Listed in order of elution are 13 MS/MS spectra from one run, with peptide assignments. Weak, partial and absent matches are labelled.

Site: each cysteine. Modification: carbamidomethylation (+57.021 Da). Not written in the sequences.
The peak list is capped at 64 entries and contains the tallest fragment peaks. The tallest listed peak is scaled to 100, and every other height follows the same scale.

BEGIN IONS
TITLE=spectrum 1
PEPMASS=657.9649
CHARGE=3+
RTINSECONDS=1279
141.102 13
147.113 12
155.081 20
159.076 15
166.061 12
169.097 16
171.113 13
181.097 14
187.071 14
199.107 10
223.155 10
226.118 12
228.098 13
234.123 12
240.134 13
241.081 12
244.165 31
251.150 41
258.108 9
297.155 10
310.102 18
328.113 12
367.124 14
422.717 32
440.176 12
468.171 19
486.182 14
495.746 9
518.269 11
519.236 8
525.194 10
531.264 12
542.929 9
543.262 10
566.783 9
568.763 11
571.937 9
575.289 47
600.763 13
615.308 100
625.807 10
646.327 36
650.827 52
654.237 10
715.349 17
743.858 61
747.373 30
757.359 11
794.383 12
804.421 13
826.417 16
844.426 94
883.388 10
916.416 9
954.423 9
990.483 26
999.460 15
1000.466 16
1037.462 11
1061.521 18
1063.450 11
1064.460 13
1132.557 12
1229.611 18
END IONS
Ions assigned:
y(1) 147.113
int APA 240.134
b(2) 241.081
int GEA 258.108
int PAAG 297.155
b(3)-H2O 310.102
b(3) 328.113
b(4)-H2O 367.124
b(5)-H2O 468.171
b(5) 486.182
y(8)++ 495.746
b(6)-H2O 525.194
y(9)++ 531.264
y(10)++ 566.783
y(11)++ 615.308
y(12)++ 650.827
b(7)-H2O 654.237
y(13)++ 715.349
y(14)++ 743.858
y(15)++ 794.383
y(6) 804.421
y(8) 990.483
y(9) 1061.521
y(10) 1132.557
y(11) 1229.611
Shortlist:
#1 [Gln->pyro-Glu]-QESGTGEAPAAGEDEERKK (99%)
Formula: C79H126N24O35 | Calculated monoisotopic mass: 1970.8817 Da | Bond coverage: 12 of 18 | Taxon: Sparus aurata | Order not fixed by the main ion series: Q1-E2, G12-E13, D14-K18

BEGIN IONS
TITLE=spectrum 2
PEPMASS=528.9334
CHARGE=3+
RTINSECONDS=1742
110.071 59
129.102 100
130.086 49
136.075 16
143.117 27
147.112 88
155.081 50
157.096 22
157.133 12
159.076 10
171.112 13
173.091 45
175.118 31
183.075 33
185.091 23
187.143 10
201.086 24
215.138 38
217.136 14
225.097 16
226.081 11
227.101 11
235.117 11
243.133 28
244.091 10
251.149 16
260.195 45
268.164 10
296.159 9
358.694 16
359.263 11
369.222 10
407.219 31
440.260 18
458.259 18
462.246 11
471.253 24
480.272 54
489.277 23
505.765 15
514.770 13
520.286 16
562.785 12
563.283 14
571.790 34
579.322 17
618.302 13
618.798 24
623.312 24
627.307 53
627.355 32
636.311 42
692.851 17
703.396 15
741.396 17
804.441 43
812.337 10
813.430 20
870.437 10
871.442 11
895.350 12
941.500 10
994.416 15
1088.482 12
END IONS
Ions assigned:
H immonium 110.071
y(1)-H2O 129.102
y(1)-NH3 130.086
y(1) 147.112
a(2) 173.091
b(2)-H2O 183.075
b(2) 201.086
int LE-CO 215.138
int SH 225.097
int EN-H2O 226.081
int LE 243.133
int EN 244.091
y(2) 260.195
b(3)-H2O 296.159
y(3) 359.263
y(8)-H2O++ 462.246
y(8)++ 471.253
y(9)-H2O++ 505.765
y(9)++ 514.770
y(10)-H2O++ 562.785
y(10)-H2O++ iso1 563.283
y(10)++ 571.790
y(11)-H2O++ 627.307
y(11)++ 636.311
y(12)++ 692.851
y(6) 703.396
y(7) 804.441
y(8) 941.500
Shortlist:
#1 EALENSHTNTEVLK (99%)
Formula: C66H109N19O26 | Calculated monoisotopic mass: 1583.7791 Da | Bond coverage: 10 of 13 | Taxon: Sparus aurata | Order not fixed by the main ion series: E1-A2, N9-E11

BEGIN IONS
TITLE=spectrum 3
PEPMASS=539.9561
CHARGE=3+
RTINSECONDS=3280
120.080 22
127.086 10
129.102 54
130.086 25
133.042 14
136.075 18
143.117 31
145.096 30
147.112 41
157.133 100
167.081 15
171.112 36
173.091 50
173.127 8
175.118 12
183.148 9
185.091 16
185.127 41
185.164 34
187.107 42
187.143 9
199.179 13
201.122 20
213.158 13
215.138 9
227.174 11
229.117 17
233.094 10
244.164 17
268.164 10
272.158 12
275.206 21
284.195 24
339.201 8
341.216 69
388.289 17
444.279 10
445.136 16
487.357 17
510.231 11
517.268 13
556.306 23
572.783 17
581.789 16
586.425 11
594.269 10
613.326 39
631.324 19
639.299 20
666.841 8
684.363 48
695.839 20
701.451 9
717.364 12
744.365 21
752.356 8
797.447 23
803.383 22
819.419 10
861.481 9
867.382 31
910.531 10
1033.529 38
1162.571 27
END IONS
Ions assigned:
y(1)-H2O 129.102
y(1)-NH3 130.086
C(cam) immonium 133.042
y(1) 147.112
a(2) 157.133
b(2) 185.127
b(3)-H2O 268.164
int TAV 272.158
y(2) 275.206
b(4)-H2O 339.201
y(3) 388.289
y(4) 487.357
y(9)++ 517.268
y(10)-H2O++ 572.783
y(10)++ 581.789
y(5) 586.425
y(11)++ 631.324
y(12)++ 666.841
y(6) 701.451
y(13)++ 717.364
y(7) 861.481
y(9) 1033.529
y(10) 1162.571
Shortlist:
#1 ALTAVEGDCDVVLKK (99%)
Formula: C69H120N18O24S | Calculated monoisotopic mass: 1616.8444 Da | Bond coverage: 12 of 14 | Taxon: Sparus aurata | Order not fixed by the main ion series: A1-L2, G7-D8

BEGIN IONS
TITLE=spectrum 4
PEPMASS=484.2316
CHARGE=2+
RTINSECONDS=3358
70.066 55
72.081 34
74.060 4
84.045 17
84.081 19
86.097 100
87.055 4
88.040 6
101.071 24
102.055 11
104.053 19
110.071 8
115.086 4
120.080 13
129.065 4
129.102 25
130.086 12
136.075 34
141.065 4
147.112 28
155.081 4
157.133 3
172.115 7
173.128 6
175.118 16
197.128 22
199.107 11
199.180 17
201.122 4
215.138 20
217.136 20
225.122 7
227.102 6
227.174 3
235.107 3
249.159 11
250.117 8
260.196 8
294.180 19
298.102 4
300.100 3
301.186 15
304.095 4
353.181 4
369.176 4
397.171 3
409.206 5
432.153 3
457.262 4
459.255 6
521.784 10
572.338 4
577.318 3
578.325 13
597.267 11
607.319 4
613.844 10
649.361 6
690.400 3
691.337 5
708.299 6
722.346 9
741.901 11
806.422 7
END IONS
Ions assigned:
E-H2O immonium 84.045
K-NH3 immonium 84.081
L/I immonium 86.097
D immonium 88.040
Q immonium 101.071
a(1) 102.055
M immonium 104.053
F immonium 120.080
y(1)-H2O 129.102
y(1)-NH3 130.086
y(1) 147.112
a(2) 215.138
b(2)-H2O 225.122
y(2) 294.180
int GMD 304.095
b(3)-H2O 353.181
y(3) 409.206
int QGMD 432.153
y(5) 597.267
y(6)-NH3 708.299
Shortlist:
#1 ELQGMDFK (99%)
Formula: C42H66N10O14S | Calculated monoisotopic mass: 966.4481 Da | Bond coverage: 4 of 7 | Taxon: Sparus aurata | Order not fixed by the main ion series: E1-Q3, G4-M5

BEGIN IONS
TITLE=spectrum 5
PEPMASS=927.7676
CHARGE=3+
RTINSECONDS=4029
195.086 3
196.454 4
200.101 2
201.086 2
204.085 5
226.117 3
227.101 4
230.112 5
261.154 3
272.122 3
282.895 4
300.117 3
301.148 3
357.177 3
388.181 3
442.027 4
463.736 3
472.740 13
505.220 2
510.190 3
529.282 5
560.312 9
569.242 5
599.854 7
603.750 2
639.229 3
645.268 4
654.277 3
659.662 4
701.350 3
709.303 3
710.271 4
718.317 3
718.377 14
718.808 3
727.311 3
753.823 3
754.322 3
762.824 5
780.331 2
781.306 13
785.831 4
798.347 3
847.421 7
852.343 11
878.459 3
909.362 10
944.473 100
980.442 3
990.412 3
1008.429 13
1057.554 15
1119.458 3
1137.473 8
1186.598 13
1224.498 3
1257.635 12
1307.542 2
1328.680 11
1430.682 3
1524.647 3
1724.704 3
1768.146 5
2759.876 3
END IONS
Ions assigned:
int QA 200.101
int EA 201.086
int PE 227.101
int TQ 230.112
int EAA 272.122
int TQA 301.148
int AGVE 357.177
int STQA 388.181
y(9)-H2O++ 463.736
y(9)++ 472.740
b(4) 510.190
y(10)++ 529.282
y(5) 560.312
b(11)++ 569.242
b(12)-H2O++ 603.750
b(5) 639.229
b(13)-H2O++ 654.277
y(7)-NH3 701.350
b(6) 710.271
y(7) 718.377
b(14)++ 727.311
b(15)-H2O++ 753.823
b(15)-NH3++ 754.322
b(15)++ 762.824
b(7) 781.306
b(16)++ 798.347
y(8) 847.421
b(8) 852.343
b(9) 909.362
y(9) 944.473
a(10) 980.442
b(10)-H2O 990.412
b(10) 1008.429
y(10) 1057.554
b(11)-H2O 1119.458
b(11) 1137.473
y(11) 1186.598
b(12) 1224.498
y(12) 1257.635
b(13)-H2O 1307.542
y(13) 1328.680
b(15) 1524.647
b(17) 1724.704
Shortlist:
#1 ENHEEAAAGVESTQAAELPEGTGSLQR (99%)
Formula: C113H181N35O47 | Calculated monoisotopic mass: 2780.2849 Da | Bond coverage: 17 of 26 | Taxon: Sparus aurata | Order not fixed by the main ion series: E1-E4, T13-Q14, G21-T22, G23-R27

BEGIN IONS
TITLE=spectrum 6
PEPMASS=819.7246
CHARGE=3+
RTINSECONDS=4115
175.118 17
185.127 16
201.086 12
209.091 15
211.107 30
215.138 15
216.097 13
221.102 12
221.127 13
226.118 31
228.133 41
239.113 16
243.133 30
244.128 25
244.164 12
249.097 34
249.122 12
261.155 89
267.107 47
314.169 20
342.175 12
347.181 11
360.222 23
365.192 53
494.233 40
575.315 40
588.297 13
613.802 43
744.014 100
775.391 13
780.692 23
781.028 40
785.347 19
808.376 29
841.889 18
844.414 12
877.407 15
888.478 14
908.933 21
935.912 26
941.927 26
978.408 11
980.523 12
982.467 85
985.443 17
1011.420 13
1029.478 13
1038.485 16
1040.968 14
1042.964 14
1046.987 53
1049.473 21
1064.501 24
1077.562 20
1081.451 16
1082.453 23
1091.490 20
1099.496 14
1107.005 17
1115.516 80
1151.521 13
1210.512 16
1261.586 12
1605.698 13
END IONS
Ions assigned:
int IA 185.127
int EA 201.086
b(2)-NH3 211.107
int SQ 216.097
b(2) 228.133
int HE-CO 239.113
y(2)-NH3 244.128
int HE-H2O 249.097
y(2) 261.155
int HE 267.107
int IAE 314.169
int QVN 342.175
b(3)-H2O 347.181
y(3) 360.222
b(3) 365.192
b(4) 494.233
y(5) 575.315
y(19)+++ 744.014
y(7) 775.391
b(13)++ 785.347
b(14)++ 841.889
y(15)++ 844.414
b(15)++ 877.407
y(8) 888.478
y(16)++ 908.933
b(16)++ 941.927
y(17)++ 982.467
b(17)++ 985.443
b(18)-NH3++ 1040.968
y(18)++ 1046.987
b(18)++ 1049.473
b(9)-NH3 1081.451
y(19)-NH3++ 1107.005
y(19)++ 1115.516
Shortlist:
#1 VQHEFEEAQERADIAESQVNK (99%)
Formula: C103H161N31O39 | Calculated monoisotopic mass: 2456.1568 Da | Bond coverage: 12 of 20 | Order not fixed by the main ion series: V1-Q2, E7-D13, N20-K21

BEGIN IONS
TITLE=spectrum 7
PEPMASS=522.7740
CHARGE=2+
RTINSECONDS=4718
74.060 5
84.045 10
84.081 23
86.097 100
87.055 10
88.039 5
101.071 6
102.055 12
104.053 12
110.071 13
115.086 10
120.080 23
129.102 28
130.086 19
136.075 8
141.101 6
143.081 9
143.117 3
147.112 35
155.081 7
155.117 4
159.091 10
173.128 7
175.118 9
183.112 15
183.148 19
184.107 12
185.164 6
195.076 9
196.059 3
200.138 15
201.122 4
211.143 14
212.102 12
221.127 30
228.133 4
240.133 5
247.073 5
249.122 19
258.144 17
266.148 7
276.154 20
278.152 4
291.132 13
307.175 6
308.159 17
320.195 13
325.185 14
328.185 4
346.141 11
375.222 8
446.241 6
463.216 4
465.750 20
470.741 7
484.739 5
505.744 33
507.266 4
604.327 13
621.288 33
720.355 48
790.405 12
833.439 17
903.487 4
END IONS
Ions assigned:
E-H2O immonium 84.045
K-NH3 immonium 84.081
L/I immonium 86.097
a(1) 87.055
D immonium 88.039
E immonium 102.055
M immonium 104.053
y(1)-H2O 129.102
y(1)-NH3 130.086
y(1) 147.112
int PL-CO 183.148
a(2) 184.107
b(2)-NH3 195.076
int PL 211.143
b(2) 212.102
int DM 247.073
y(2)-H2O 258.144
y(2) 276.154
b(3)-H2O 307.175
b(3)-NH3 308.159
b(3) 325.185
int LVD 328.185
int VDM 346.141
y(3) 375.222
y(8)++ 465.750
y(5) 621.288
y(6) 720.355
y(7) 833.439
Shortlist:
#1 NPLVDMVEK (99%)
Formula: C45H77N11O15S | Calculated monoisotopic mass: 1043.5321 Da | Bond coverage: 7 of 8 | Taxon: Sparus aurata | Order not fixed by the main ion series: D5-M6

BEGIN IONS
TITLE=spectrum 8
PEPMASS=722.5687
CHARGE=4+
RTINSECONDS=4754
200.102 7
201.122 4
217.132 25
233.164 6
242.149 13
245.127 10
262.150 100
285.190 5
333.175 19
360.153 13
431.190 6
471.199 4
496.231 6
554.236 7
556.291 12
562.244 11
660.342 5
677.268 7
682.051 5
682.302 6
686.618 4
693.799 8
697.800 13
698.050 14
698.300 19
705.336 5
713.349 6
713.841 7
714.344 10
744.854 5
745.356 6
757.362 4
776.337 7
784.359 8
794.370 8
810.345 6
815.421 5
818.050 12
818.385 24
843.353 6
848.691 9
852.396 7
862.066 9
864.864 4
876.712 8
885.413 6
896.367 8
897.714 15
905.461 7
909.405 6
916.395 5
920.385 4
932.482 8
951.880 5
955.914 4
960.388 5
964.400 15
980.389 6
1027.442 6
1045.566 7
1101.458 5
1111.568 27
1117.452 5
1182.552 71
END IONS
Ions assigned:
y(3) 333.175
y(6) 562.244
y(7) 677.268
y(27)++++ 697.800
y(27)++++ iso1 698.050
y(27)++++ iso2 698.300
y(8) 776.337
y(24)+++ 810.345
y(25)+++ 848.691
y(18)++ 896.367
y(26)+++ 897.714
y(19)-NH3++ 951.880
y(19)++ 960.388
y(10) 964.400
y(11) 1101.458
Shortlist:
#1 VPFDASTLHQSDAM[Oxidation]AAQHGMVDGGDGEK (75%)
#2 VPFDASTLHQSDAMAAQHGM[Oxidation]VDGGDGEK (15%)
Localization is not certain.
Taxon: Sparus aurata

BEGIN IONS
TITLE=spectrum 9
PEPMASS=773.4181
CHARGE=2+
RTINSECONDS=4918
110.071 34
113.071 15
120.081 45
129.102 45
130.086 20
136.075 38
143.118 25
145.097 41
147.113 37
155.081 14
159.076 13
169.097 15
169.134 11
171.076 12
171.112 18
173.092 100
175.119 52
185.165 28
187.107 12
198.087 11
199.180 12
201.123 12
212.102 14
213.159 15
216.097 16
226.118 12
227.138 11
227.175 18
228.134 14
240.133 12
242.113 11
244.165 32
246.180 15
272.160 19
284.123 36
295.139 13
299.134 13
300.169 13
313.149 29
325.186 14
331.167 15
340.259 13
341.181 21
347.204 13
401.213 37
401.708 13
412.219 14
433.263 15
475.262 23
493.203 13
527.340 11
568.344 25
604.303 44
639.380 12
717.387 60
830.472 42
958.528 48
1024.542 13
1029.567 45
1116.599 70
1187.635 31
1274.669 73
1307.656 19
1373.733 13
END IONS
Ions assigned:
int AV-CO 143.118
a(2) 145.097
b(2)-H2O 155.081
int SA 159.076
int VS-H2O 169.097
int AV 171.112
b(2) 173.092
y(1) 175.119
int VS 187.107
int LL-CO 199.180
int LL 227.175
a(3) 244.165
b(3) 272.160
b(4)-H2O 341.181
y(3) 347.204
b(5)-H2O 412.219
y(4) 475.262
y(5) 604.303
y(6) 717.387
y(7) 830.472
y(8) 958.528
y(9) 1029.567
y(10) 1116.599
y(11) 1187.635
y(12) 1274.669
y(13) 1373.733
Shortlist:
#1 TAVSASAQLLEQTAR (99%)
Formula: C64H112N20O24 | Calculated monoisotopic mass: 1544.8158 Da | Bond coverage: 12 of 14 | Taxon: Sparus aurata | Order not fixed by the main ion series: T1-A2, T13-A14

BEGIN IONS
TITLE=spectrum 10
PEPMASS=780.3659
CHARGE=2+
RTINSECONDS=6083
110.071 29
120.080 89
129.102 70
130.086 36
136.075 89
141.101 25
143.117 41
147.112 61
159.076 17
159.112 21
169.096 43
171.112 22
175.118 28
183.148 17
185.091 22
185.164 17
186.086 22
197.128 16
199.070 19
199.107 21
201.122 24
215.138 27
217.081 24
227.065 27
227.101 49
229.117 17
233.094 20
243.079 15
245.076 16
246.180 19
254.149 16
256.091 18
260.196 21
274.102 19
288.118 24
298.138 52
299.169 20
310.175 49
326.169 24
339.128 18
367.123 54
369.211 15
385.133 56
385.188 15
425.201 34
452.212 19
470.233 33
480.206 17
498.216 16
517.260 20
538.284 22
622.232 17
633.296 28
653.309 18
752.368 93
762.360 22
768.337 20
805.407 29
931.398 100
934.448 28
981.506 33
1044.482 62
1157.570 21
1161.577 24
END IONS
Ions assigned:
y(1)-H2O 129.102
y(1)-NH3 130.086
Y immonium 136.075
y(1) 147.112
a(2) 217.081
b(2)-H2O 227.065
b(2) 245.076
a(3) 274.102
y(2) 310.175
b(4)-H2O 385.133
y(3) 425.201
b(5)-H2O 498.216
y(4) 538.284
y(5) 653.309
y(6) 768.337
y(7) 931.398
y(8) 1044.482
y(9) 1157.570
Shortlist:
#1 EDGTLLYDDIDYK (90%)
Formula: C69H102N14O27 | Calculated monoisotopic mass: 1558.7039 Da | Bond coverage: 10 of 12 | Taxon: Sparus aurata | Order not fixed by the main ion series: E1-D2, G3-T4
Probable co-eluting peptide: APEVNIEGPEFDIK [z=2] - b(2) 169.096, y(2) 260.196, b(3) 298.138, y(7) 805.407, y(8) 934.448, y(10) 1161.577

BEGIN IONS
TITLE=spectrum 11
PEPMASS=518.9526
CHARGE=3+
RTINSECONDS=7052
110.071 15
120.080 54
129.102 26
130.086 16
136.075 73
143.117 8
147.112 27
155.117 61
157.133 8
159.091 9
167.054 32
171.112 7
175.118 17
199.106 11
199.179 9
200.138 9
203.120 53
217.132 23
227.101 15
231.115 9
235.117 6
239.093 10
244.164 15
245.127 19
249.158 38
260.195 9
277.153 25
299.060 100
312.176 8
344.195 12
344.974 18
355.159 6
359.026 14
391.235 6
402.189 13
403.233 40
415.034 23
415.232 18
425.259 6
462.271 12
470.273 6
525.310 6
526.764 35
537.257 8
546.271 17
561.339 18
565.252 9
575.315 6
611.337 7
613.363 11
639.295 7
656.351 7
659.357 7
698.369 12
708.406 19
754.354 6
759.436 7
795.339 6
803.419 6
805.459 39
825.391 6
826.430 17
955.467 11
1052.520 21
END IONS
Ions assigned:
H immonium 110.071
Y immonium 136.075
W immonium 159.091
y(1) 175.118
a(2) 249.158
b(2) 277.153
y(2) 312.176
int PEQ 355.159
y(3) 425.259
y(8)++ 526.764
y(4) 611.337
y(5) 698.369
y(6) 826.430
y(7) 955.467
y(8) 1052.520
Shortlist:
#1 LYLLPEQSWIHR (99%)
Formula: C74H111N19O18 | Calculated monoisotopic mass: 1553.8354 Da | Bond coverage: 9 of 11 | Taxon: Sparus aurata | Order not fixed by the main ion series: L1-Y2

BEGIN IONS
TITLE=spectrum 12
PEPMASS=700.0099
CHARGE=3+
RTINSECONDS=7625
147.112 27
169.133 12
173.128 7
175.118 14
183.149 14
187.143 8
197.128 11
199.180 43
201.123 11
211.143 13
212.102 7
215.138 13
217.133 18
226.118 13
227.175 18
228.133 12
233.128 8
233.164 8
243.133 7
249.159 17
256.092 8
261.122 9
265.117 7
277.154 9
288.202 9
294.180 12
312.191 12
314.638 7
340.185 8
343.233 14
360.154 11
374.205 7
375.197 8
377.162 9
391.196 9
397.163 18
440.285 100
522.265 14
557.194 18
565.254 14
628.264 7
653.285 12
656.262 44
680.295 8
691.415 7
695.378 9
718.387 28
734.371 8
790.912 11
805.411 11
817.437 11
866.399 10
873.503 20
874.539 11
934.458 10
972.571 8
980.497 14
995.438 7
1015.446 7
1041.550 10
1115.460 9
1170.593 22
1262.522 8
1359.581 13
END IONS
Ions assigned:
y(1) 147.112
a(2) 249.159
b(2) 277.154
y(3) 375.197
y(4) 522.265
y(6) 718.387
y(7) 805.411
y(8) 934.458
Shortlist:
#1 LYTLDVMEAQESPVFNNK (90%)
Formula: C93H144N22O31S | Calculated monoisotopic mass: 2097.0089 Da | Bond coverage: 7 of 17 | Taxon: Sparus aurata | Order not fixed by the main ion series: L1-Y2, T3-Q10, P13-V14

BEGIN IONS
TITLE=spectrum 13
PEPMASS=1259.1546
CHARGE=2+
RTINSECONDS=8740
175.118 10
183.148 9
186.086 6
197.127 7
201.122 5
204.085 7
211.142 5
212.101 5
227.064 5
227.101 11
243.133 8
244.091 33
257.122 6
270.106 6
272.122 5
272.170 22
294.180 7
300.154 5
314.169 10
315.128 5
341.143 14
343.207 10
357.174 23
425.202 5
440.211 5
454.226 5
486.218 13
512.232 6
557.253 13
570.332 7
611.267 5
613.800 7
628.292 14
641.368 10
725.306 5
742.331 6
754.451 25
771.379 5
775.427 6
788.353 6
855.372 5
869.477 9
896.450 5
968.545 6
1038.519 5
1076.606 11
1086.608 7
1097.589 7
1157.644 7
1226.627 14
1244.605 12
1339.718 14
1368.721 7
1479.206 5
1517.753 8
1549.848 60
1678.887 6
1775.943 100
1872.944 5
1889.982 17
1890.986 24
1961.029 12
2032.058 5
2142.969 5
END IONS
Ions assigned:
y(1) 175.118
int PI-CO 183.148
int AN 186.086
int PI 211.142
int NP 212.101
b(2)-NH3 227.064
int PE 227.101
int LE 243.133
b(2) 244.091
int AAN 257.122
int EAA 272.122
y(2) 272.170
int DLA 300.154
int LEA 314.169
int NPE 341.143
y(3) 343.207
b(3) 357.174
b(4) 486.218
b(5) 557.253
y(5) 570.332
b(6)-NH3 611.267
b(6) 628.292
y(6) 641.368
b(7)-NH3 725.306
b(7) 742.331
y(7) 754.451
y(14)++ 775.427
y(8) 869.477
y(9) 968.545
y(10) 1097.589
y(11) 1226.627
y(12) 1339.718
y(14) 1549.848
y(15) 1678.887
y(16) 1775.943
y(17)-NH3 1872.944
y(17) 1889.982
y(17) iso1 1890.986
y(18) 1961.029
y(19) 2032.058
Shortlist:
#1 DQLEAANPEPIIEEVDLANLAPR (90%)
Formula: C109H177N29O39 | Calculated monoisotopic mass: 2516.2758 Da | Bond coverage: 19 of 22 | Taxon: Sparus aurata | Order not fixed by the main ion series: D1-Q2, P10-I11, N19-L20

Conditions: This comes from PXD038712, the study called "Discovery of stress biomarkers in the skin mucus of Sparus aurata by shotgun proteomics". The sample material stems from Sparus aurata. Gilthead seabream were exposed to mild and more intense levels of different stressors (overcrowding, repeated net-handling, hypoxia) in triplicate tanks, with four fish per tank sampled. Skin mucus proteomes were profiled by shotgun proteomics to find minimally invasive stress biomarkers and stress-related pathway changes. The sample: material: skin mucus; treatment: hypoxia. enzyme=trypsin. Note that the instrument was Q Exactive.